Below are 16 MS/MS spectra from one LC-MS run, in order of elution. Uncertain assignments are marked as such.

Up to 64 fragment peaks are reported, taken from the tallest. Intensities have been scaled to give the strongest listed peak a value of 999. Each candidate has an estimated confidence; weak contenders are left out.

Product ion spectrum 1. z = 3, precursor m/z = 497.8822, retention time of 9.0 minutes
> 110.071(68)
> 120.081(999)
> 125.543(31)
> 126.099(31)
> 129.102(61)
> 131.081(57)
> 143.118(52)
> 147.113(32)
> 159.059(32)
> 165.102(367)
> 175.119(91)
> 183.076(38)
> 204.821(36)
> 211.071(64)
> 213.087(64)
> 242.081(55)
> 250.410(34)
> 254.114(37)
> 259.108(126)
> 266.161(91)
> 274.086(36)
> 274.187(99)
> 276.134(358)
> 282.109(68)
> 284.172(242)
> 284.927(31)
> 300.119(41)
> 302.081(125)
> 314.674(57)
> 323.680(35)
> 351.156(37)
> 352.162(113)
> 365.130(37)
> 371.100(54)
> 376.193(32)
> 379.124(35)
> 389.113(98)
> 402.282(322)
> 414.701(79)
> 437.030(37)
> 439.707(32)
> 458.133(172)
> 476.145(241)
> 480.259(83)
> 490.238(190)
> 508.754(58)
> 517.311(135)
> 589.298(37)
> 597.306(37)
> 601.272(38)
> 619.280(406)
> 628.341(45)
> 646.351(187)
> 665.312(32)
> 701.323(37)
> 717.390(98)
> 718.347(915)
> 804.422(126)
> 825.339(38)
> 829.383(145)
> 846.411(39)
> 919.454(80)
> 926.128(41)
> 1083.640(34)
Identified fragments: {"y1 +K": 147.113, "y3 +VR": 402.282, "y4 +D": 517.311, "y5 +E": 646.351, "y5^2": 323.680, "y6 +A": 717.390, "y7 +S": 804.422, "y8 +D": 919.454, "y9^2 +P": 508.754, "b2 +(+26.02)-C(+57.02)D": 302.081, "b3 +S": 389.113, "b4 +S": 476.145, "y1-18": 129.102, "y5-18": 628.341, "y5-18^2": 314.674, "b3-18": 371.100, "b4-18": 458.133, "a1": 159.059, "a2": 274.086, "int(SPD-18)": 282.109, "int(SPD)": 300.119}
Putative IDs:
1. (+26.02)-C(+57.02)DSSPDSAEDVRK 0.90

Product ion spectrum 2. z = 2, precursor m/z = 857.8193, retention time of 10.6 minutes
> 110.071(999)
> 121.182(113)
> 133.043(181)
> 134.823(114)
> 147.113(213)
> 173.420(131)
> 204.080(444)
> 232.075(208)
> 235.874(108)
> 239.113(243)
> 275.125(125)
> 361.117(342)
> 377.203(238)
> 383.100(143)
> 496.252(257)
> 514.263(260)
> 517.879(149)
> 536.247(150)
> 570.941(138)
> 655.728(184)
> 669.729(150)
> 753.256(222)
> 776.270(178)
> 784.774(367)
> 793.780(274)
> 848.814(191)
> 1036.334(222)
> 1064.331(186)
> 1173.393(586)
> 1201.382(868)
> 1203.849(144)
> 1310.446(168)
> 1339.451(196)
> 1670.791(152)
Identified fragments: {"y1 +K": 147.113, "y3 +TE": 377.203, "y4 +H": 514.263, "b2 +C(+57.02)A": 232.075, "b3 +E": 361.117, "b8": 1064.331, "b9 +H": 1201.382, "b10^2 +H": 669.729, "b12^2 +TE": 784.774, "y4-18": 496.252, "b12-17^2": 776.270, "a1": 133.043, "a2": 204.080, "a8": 1036.334, "a9": 1173.393, "precursor-18^2": 848.814, "int(HT)": 239.113, "int(HH)": 275.125, "H immonium": 110.071}
Putative IDs:
1. C(+57.02)AEENC(+57.02)FMHHTEK and a sodium ion in place of a proton (+21.982 Da), position not fixed by the fragments 0.90

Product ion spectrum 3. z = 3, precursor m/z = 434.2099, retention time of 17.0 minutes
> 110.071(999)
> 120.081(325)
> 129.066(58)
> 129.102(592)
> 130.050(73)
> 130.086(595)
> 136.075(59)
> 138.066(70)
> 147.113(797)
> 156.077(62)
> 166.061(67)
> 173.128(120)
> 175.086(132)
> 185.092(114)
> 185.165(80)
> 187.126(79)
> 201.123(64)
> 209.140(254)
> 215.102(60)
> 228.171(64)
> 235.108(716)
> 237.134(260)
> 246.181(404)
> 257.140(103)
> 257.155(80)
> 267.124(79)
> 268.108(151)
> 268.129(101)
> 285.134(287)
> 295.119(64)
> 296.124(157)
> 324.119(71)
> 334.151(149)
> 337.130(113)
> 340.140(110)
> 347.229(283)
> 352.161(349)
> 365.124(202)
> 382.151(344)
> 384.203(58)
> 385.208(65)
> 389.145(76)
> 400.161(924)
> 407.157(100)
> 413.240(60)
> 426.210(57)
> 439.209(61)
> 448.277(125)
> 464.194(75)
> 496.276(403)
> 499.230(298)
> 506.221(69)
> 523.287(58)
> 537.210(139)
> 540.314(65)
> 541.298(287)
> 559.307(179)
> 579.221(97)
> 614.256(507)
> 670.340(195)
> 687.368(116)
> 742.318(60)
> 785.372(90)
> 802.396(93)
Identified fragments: nothing assigned
Putative IDs: unassigned

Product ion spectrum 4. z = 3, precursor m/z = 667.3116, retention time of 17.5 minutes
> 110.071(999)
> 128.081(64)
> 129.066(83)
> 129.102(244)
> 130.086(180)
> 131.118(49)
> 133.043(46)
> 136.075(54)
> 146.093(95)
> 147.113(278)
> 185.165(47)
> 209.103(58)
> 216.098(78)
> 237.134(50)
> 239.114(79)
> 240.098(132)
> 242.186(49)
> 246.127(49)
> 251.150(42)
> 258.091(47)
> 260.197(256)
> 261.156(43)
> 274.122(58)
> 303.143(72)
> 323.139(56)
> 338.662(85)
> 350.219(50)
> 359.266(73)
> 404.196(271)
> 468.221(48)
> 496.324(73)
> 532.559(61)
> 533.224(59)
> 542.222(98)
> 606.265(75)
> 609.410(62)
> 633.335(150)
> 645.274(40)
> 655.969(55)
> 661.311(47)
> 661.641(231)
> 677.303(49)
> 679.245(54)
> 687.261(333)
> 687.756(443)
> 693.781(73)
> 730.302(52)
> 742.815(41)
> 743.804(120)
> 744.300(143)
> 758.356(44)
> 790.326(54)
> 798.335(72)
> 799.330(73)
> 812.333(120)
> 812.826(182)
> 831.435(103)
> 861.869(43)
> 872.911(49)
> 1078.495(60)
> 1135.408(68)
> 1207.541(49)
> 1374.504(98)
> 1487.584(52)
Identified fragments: {"y1 +K": 147.113, "y2 +L": 260.197, "y3 +V": 359.266, "y4 +H": 496.324, "y5 +I": 609.410, "y9": 1078.495, "y10 +E": 1207.541, "y1-18": 129.102, "y1-17": 130.086, "y2-18": 242.186, "b2-18": 239.114, "b2-17": 240.098, "b4-18": 468.221, "b5-17": 606.265, "b5-18^2": 303.143, "b6-17": 677.303, "b6-18^2": 338.662, "b12-17": 1374.504, "b12-18^2": 687.261, "b12-17^2": 687.756, "b13-17": 1487.584, "b13-18^2": 743.804, "b13-17^2": 744.300, "b14-18^2": 812.333, "b14-17^2": 812.826, "b15-18^2": 861.869, "precursor-18^3": 661.311, "precursor-17^3": 661.641, "int(HA)": 209.103, "int(HV)": 237.134, "int(IH)": 251.150, "int(IHV)": 350.219, "H immonium": 110.071, "C(cam) immonium": 133.043}
Putative IDs:
1. QQTQHAVEGDC(+57.02)DIHVLK and a sodium ion in place of a proton (+21.982 Da), position not fixed by the fragments 0.40
2. none of these 0.60

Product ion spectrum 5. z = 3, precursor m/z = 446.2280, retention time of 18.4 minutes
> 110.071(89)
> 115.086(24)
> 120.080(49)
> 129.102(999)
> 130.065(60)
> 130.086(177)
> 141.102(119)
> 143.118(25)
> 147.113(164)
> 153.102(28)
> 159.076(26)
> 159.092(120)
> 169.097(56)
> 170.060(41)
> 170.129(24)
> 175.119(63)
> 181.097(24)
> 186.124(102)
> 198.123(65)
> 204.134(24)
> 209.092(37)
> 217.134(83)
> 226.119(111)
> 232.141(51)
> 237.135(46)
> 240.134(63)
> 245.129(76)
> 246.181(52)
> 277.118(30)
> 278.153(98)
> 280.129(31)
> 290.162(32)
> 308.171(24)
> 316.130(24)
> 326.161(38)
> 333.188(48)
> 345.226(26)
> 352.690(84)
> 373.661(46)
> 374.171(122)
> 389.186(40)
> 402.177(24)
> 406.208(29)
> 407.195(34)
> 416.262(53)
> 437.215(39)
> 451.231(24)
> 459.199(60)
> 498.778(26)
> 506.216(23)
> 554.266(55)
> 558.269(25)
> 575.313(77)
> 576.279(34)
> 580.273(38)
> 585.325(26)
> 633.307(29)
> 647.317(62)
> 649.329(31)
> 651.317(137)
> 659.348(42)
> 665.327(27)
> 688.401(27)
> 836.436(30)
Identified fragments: {"y1 +K": 147.113, "y2 +M": 278.153, "y3 +E": 407.195, "y4 +F": 554.266, "y5 +P": 651.317, "y5^2": 326.161, "y8^2 +WE(+57.02)K": 576.279, "b2 +GK": 186.124, "b4 +WE(+57.02)": 558.269, "y1-18": 129.102, "y1-17": 130.086, "y3-18": 389.186, "y5-18": 633.307, "b2-17": 169.097, "int(PFE)": 374.171, "F immonium": 120.080, "W immonium": 159.092}
Putative IDs:
1. GKWE(+57.02)KPFEMK 0.40
2. GKWEK(+57.02)PFEMK 0.30
3. none of these 0.30
The doubt is over which residue is modified.

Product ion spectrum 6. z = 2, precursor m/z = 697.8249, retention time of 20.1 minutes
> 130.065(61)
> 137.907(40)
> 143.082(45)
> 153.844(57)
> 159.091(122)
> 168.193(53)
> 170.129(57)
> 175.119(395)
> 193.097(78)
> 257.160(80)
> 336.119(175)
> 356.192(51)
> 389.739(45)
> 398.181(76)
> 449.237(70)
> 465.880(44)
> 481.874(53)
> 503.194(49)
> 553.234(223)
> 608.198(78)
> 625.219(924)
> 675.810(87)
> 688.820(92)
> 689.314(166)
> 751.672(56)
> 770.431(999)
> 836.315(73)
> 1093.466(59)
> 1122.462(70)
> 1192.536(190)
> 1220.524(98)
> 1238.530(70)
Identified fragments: nothing assigned
Putative IDs: no reliable match

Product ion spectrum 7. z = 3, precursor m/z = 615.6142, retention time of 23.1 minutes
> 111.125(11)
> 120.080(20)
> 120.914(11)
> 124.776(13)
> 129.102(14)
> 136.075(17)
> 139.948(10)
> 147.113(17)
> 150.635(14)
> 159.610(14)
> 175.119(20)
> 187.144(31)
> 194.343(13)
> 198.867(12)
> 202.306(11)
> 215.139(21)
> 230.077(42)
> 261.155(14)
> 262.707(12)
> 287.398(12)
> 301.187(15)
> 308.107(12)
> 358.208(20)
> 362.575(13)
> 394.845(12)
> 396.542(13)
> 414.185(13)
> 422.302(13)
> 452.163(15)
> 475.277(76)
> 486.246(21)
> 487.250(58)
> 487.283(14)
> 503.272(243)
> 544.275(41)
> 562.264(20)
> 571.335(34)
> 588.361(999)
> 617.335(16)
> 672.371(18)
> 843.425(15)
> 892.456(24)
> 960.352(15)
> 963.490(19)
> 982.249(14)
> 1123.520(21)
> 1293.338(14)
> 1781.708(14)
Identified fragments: {"y1 +K": 147.113, "y5": 487.250, "y6 +K(+57.02)": 672.371, "y8 +GY": 892.456, "y9 +A": 963.490, "y10 +C(+57.02)": 1123.520, "y10^2": 562.264, "b2 +IT": 215.139, "y1-18": 129.102, "a2": 187.144, "F immonium": 120.080, "Y immonium": 136.075}
Putative IDs:
1. ITDNMFC(+57.02)AGYK(+57.02)PGEGK 0.20
2. ITDNMFC(+57.02)AGYKPGE(+57.02)GK 0.15
3. none of these 0.65
The doubt is over which residue is modified.

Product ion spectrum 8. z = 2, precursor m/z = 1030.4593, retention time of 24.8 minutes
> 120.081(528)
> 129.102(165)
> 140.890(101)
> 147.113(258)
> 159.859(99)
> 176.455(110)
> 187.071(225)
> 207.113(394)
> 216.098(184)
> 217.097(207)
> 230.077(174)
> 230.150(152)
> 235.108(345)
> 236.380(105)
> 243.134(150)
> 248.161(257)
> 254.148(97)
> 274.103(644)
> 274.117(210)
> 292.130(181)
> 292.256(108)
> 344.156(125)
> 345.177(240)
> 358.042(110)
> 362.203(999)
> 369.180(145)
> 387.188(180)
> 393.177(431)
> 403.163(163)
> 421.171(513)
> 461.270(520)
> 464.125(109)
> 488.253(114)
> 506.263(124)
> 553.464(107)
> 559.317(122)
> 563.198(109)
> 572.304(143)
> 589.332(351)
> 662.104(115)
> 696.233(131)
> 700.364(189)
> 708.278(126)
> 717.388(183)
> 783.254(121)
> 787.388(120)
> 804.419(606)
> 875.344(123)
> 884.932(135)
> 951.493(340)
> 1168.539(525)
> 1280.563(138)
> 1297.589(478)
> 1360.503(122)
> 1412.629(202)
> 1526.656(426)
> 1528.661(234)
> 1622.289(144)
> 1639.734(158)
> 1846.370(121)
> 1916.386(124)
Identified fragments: {"y1 +K": 147.113, "y2 +T": 248.161, "y3 +N": 362.203, "y4 +V": 461.270, "y5 +Q": 589.332, "y6 +Q": 717.388, "y7 +S": 804.419, "y8 +F": 951.493, "y10 +GC(+57.02)": 1168.539, "y11 +E": 1297.589, "y12 +N(+0.98)": 1412.629, "y13 +N": 1526.656, "y14 +L": 1639.734, "b2 +FS": 235.108, "b3 +G": 292.130, "b4 +E": 421.171, "y1-18": 129.102, "y2-18": 230.150, "y3-17": 345.177, "y5-17": 572.304, "y6-17": 700.364, "y7-17": 787.388, "y11-17": 1280.563, "b2-18": 217.097, "b3-18": 274.117, "b4-18": 403.163, "b8-17": 875.344, "a2": 207.113, "a4": 393.177, "int(GE)": 187.071, "int(SQ)": 216.098, "int(NN(+0.98))": 230.077, "int(EL)": 243.134, "int(SGE)": 274.103, "int(SQQ)": 344.156, "int(SGEL)": 387.188, "F immonium": 120.081}
Putative IDs:
1. FSGELNN(+0.98)EGC(+57.02)FSQQVNTK 0.80
2. FSGELN(+0.98)NEGC(+57.02)FSQQVNTK 0.20
The doubt is over which residue is modified.

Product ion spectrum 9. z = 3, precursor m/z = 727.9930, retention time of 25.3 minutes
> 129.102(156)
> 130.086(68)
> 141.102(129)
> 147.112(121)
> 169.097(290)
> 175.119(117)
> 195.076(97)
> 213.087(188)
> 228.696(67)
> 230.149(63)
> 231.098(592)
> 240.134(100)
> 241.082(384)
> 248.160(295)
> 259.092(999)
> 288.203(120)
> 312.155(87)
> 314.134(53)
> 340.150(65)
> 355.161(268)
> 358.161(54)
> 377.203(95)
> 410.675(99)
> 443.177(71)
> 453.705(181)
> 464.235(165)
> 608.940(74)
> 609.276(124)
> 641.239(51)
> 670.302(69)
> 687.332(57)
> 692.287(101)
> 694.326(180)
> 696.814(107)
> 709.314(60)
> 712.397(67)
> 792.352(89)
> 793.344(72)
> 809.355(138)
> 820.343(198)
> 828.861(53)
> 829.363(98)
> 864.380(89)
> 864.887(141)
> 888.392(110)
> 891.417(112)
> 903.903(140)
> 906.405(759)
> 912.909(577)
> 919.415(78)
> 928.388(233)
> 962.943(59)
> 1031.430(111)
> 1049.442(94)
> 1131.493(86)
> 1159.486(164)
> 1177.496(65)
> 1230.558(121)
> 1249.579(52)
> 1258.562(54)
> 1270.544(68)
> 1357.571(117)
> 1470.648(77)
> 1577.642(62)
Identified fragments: {"y1 +K": 147.112, "y2 +T": 248.160, "y3 +E": 377.203, "y4 +S": 464.235, "y6 +TE": 694.326, "y7 +D": 809.355, "y8 +P": 906.405, "y8^2": 453.705, "y11 +D(+21.98)QV": 1270.544, "y12 +S": 1357.571, "y13 +L": 1470.648, "y14^2 +D": 793.344, "y15^2 +A": 828.861, "y16^2 +A": 864.380, "y17^2 +P": 912.909, "y17^3": 608.940, "b2 +EE": 259.092, "b3 +V": 358.161, "b10": 1049.442, "b11 +Q": 1177.496, "y1-18": 129.102, "y1-17": 130.086, "y2-18": 230.149, "y8-18": 888.392, "y15-17^2": 820.343, "y17-18^2": 903.903, "b2-18": 241.082, "b3-18": 340.150, "b10-18": 1031.430, "b11-18": 1159.486, "b12-18": 1258.562, "a2": 231.098, "int(PA-28)": 141.102, "int(PA)": 169.097, "int(PD)": 213.087, "int(PAA)": 240.134, "int(VPD)": 312.155, "int(PDT)": 314.134, "int(PAAD)": 355.161, "int(PDTE)": 443.177, "y17^3+i": 609.276, "y15^2+i": 829.363, "y16^2+i": 864.887}
Putative IDs:
1. EEVPAADLSDQVPDTESETK and a sodium ion in place of a proton (+21.982 Da), position not fixed by the fragments 0.90

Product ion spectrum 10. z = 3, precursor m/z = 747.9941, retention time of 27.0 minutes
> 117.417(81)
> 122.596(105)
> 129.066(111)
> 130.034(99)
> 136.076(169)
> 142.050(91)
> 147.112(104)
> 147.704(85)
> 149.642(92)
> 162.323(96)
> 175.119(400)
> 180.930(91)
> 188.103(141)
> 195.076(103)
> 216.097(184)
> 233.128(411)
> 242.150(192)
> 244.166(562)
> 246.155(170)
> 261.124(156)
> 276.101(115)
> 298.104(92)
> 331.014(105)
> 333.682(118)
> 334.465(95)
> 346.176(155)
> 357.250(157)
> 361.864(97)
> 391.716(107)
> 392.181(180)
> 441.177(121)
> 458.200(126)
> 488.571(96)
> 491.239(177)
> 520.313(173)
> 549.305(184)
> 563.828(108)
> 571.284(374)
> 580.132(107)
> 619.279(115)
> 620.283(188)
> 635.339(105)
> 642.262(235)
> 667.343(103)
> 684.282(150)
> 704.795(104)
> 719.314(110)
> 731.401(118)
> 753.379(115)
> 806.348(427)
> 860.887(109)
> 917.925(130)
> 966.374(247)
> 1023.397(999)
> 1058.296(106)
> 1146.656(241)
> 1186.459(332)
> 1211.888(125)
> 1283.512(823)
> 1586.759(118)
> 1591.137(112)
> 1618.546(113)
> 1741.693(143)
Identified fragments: {"y1 +R": 175.119, "y2 +A": 246.155, "y4 +NM": 491.239, "y5 +Q(+0.98)": 620.283, "y7 +GE": 806.348, "y8 +C(+57.02)": 966.374, "y9 +G": 1023.397, "y10 +Y": 1186.459, "y11 +P": 1283.512, "y11^2": 642.262, "b2 +NT": 216.097, "b4 +QN": 458.200, "b5 +L": 571.284, "b4-17": 441.177, "b6-17": 667.343, "a2": 188.103, "int(PY-28)": 233.128, "int(LQ)": 242.150, "int(PY)": 261.124, "int(QM(+15.99))": 276.101, "Y immonium": 136.076}
Putative IDs:
1. NTQNLLQM(+15.99)PYGC(+57.02)GEQ(+0.98)NMAR 0.90
2. NTQNLLQM(+15.99)PYGC(+57.02)GEQN(+0.98)MAR 0.05
The doubt is over which residue is modified.

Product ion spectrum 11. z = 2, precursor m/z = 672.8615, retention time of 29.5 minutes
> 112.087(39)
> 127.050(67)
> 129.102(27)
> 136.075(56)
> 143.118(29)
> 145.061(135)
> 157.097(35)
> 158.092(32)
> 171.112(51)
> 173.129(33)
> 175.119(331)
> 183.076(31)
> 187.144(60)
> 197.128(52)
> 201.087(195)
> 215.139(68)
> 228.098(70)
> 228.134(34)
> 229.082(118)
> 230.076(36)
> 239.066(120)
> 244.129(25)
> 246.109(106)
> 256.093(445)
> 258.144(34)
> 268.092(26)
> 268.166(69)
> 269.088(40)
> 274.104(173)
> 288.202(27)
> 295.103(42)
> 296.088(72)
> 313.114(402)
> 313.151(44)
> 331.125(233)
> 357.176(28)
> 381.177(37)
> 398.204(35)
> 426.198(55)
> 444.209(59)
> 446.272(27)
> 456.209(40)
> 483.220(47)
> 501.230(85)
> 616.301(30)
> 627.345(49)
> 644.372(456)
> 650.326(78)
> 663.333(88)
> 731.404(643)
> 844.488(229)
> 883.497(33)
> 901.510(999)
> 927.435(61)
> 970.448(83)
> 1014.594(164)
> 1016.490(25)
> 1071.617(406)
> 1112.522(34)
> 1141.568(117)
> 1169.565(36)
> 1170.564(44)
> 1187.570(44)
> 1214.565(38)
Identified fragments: {"y1 +R": 175.119, "y2 +L": 288.202, "y4 +AS": 446.272, "y6 +PT": 644.372, "y7 +S": 731.404, "y8 +L": 844.488, "y9 +G": 901.510, "y10 +L": 1014.594, "y11 +G": 1071.617, "b2 +D(+57.02)T": 274.104, "b3 +G": 331.125, "b4 +L": 444.209, "b5 +G": 501.230, "y1-17": 158.092, "y6-17": 627.345, "y9-18": 883.497, "b2-18": 256.093, "b3-18": 313.114, "b4-18": 426.198, "b5-18": 483.220, "a1": 145.061, "a2": 246.109, "int(GL-28)": 143.118, "int(GL)": 171.112, "int(GLG)": 228.134, "int(GLS)": 258.144, "int(SPTA)": 357.176, "R-17 immonium": 112.087}
Putative IDs:
1. D(+57.02)TGLGLSPTASLR 0.45
2. (+57.02)-DTGLGLSPTASLR 0.25
3. none of these 0.30
The doubt is over which residue is modified.

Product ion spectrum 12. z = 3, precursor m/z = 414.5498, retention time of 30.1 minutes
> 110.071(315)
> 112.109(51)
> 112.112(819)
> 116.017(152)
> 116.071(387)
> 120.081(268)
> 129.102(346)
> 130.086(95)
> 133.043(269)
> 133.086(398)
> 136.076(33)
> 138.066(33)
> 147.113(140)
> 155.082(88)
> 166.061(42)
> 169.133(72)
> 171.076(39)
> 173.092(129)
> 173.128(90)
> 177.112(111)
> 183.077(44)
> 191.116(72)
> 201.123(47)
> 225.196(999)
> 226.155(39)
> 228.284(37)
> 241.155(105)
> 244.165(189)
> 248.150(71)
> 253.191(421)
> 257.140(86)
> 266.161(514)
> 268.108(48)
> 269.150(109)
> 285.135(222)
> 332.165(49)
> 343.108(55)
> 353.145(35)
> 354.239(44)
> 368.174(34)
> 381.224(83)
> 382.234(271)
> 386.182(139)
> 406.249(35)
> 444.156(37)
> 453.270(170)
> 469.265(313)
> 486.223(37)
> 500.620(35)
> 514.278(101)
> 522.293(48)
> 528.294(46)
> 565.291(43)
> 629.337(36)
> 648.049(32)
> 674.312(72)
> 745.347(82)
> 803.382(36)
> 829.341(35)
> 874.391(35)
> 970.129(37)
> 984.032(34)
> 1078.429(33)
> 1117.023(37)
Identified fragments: {"y1 +P": 116.071, "y2 +K": 244.165, "y3 +H": 381.224, "y3^2": 191.116, "y4 +F": 528.294, "y5 +T": 629.337, "b2 +(+26.02)-LL": 253.191, "b3 +E": 382.234, "b4 +A": 453.270, "y2-18": 226.155, "y6-18^2": 386.182, "y8-18^2": 486.223, "a1": 112.112, "a2": 225.196, "a3": 354.239, "int(FH-28)": 257.140, "int(HK)": 266.161, "int(FH)": 285.135, "int(TFHK)": 514.278, "H immonium": 110.071, "F immonium": 120.081, "C(cam) immonium": 133.043}
Putative IDs:
1. (+26.02)-LLEAC(+57.02)TFHKP 0.90

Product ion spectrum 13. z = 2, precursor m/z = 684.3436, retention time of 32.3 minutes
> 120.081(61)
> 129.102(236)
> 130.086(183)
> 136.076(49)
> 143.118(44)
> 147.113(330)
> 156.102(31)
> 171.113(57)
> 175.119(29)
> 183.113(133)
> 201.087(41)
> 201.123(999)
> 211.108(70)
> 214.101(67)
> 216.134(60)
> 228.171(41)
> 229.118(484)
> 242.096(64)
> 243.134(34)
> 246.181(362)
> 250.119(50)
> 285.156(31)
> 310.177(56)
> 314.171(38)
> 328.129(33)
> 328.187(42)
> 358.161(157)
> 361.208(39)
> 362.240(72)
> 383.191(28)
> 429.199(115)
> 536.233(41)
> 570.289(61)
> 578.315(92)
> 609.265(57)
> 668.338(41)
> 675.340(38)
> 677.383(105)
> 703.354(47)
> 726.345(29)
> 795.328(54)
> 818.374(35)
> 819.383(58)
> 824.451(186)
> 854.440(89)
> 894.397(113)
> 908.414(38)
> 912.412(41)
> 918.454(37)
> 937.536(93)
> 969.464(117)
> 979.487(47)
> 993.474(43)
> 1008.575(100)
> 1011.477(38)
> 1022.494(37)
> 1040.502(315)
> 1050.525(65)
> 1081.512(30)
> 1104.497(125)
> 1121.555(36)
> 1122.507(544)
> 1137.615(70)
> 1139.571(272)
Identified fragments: {"y1 +K": 147.113, "y2 +V": 246.181, "y3 +D": 361.208, "y8": 969.464, "y9 +A": 1040.502, "y10 +V": 1139.571, "y10^2": 570.289, "b2 +EV": 229.118, "b3 +V": 328.187, "b5 +AD(+21.98)": 536.233, "b8 +SVW": 908.414, "b10 +VD": 1122.507, "y1-18": 129.102, "y1-17": 130.086, "y2-18": 228.171, "y9-18": 1022.494, "y10-18": 1121.555, "b2-18": 211.108, "b3-18": 310.177, "b10-18": 1104.497, "a2": 201.123, "precursor-18^2": 675.340, "int(VA-28)": 143.118, "int(VA)": 171.113, "int(VDV)": 314.171}
Putative IDs:
1. EVVADSVWVDVK plus a sodium ion in place of a proton (+21.982 Da), site not determined 0.90

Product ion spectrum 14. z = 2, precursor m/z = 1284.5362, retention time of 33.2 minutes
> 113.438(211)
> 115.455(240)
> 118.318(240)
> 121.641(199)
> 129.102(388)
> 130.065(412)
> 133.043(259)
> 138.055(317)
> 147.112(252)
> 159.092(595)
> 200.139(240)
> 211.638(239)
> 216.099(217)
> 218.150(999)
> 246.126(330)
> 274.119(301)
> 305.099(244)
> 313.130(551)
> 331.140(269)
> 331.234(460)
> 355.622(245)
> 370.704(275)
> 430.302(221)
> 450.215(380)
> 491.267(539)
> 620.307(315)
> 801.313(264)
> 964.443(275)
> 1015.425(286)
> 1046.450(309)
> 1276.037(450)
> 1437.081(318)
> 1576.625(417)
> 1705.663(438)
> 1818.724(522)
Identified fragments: {"y1 +K": 147.112, "y2 +A": 218.150, "y3 +I": 331.234, "y4 +C(+57.02)": 491.267, "y5 +E": 620.307, "y8 +NTE": 964.443, "y13": 1576.625, "y14 +E": 1705.663, "b2 +WS": 274.119, "b3 +G": 331.140, "y1-18": 129.102, "y2-18": 200.139, "b3-18": 313.130, "a2": 246.126, "int(NT)": 216.099, "C(cam) immonium": 133.043, "W immonium": 159.092}
Putative IDs:
1. WSGFSGGAIEC(+57.02)ETAENTEEC(+57.02)IAK with a sodium ion in place of a proton (+21.982 Da); the site is not settled 0.90

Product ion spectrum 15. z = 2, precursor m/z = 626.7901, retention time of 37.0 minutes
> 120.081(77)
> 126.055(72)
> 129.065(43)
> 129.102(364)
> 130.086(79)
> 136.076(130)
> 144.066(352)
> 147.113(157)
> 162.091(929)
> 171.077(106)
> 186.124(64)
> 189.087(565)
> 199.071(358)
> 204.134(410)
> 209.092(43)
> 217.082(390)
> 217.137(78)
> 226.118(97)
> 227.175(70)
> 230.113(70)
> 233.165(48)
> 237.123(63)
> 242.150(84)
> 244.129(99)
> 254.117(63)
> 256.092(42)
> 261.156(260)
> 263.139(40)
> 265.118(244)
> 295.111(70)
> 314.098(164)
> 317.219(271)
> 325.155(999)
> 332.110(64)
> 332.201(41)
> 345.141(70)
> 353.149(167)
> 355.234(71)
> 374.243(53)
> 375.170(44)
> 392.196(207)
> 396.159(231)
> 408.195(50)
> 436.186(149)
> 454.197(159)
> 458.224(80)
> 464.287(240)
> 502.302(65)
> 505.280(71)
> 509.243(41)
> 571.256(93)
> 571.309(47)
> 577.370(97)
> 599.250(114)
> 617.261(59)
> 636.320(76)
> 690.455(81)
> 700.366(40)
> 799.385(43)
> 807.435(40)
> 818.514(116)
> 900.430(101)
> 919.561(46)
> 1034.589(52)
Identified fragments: {"y1 +K": 147.113, "y2 +N": 261.156, "y3 +M": 392.196, "y4 +I": 505.280, "y5 +M": 636.320, "y6 +Y": 799.385, "y7 +T": 900.430, "b2 +(+26.02)-YY": 353.149, "b3 +T": 454.197, "b4 +Y": 617.261, "y1-18": 129.102, "y1-17": 130.086, "y2-17": 244.129, "y3-17": 375.170, "b3-18": 436.186, "b4-18": 599.250, "a1": 162.091, "a2": 325.155, "int(TYM)": 396.159, "int(YMI)": 408.195, "int(TYMI)": 509.243, "Y immonium": 136.076}
Putative IDs:
1. (+26.02)-YYTYMIMNK 0.90

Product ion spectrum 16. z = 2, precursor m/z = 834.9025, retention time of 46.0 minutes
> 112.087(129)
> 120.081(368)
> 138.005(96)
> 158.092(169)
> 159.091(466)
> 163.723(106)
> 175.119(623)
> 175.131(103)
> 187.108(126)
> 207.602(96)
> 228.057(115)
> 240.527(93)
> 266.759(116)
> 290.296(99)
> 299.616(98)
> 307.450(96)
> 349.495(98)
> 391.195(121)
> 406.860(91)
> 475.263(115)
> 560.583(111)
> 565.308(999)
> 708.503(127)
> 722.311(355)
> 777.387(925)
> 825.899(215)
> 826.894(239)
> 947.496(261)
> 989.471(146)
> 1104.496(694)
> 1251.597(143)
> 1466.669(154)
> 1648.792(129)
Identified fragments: nothing assigned
Putative IDs: unknown

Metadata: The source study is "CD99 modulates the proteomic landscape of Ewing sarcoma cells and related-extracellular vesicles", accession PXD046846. Species of origin: Homo sapiens. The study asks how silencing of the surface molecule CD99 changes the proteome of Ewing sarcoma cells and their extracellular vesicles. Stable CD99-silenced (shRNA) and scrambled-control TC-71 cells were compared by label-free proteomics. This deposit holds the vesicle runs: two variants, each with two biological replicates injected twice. Experimental condition: strain: TC-71; material: extracellular vesicles from cell culture medium; health: Ewing sarcoma; medium: IMDM with 10% vesicle-depleted fetal bovine serum; time: 24 h conditioning; extract: RIPA lysate, tryptic digest. Proteins were cut into peptides with trypsin. The experiment used Q Exactive as its mass spectrometer.